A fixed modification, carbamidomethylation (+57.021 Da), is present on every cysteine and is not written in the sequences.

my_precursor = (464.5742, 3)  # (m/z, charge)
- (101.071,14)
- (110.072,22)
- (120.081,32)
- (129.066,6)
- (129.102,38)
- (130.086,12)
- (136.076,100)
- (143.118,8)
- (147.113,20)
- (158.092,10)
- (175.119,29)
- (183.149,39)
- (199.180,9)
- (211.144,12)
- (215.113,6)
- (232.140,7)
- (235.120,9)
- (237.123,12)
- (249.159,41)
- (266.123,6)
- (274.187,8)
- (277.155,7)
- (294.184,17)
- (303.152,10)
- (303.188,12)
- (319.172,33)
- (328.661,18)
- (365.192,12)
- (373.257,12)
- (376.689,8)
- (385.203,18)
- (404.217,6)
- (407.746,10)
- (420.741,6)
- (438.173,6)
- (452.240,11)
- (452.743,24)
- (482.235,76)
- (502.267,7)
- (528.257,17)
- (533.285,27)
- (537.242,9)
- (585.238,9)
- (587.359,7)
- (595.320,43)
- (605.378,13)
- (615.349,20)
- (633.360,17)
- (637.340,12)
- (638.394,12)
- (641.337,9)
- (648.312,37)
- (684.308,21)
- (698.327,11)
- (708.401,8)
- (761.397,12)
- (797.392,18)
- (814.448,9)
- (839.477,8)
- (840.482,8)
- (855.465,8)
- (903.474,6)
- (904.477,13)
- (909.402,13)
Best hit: VGDHQFLLYSGR
Probability correct: 0.99
Alternative assignments: none
Modified residues: none
Elemental formula: C63H94N18O18
Calculated monoisotopic mass: 1390.6993 Da
Error: +1.0 ppm
Bonds covered: 7 of 11
Residues the ladder does not order: V1-Q5
Ion assignments: 175.119 y1 | 232.140 y2 | 319.172 y3 | 482.235 y4 | 595.320 y5 | 708.401 y6 | 855.465 y7 | 537.242 b5 | 684.308 b6 | 797.392 b7 | 158.092 y1-NH3 | 215.113 y2-NH3 | 129.102 a2 | 249.159 LY-CO internal | 266.123 HQ internal | 277.155 LY internal | 438.173 GDHQ internal | 101.071 immonium Q | 110.072 immonium H | 120.081 immonium F | 136.076 immonium Y

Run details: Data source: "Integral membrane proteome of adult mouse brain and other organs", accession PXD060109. Sample organism: Mus musculus. Sample conditions: genotype: wild type; material: lung; extract: integral membrane fraction (carbonate-extracted); time: adult. Proteolytic enzyme: trypsin.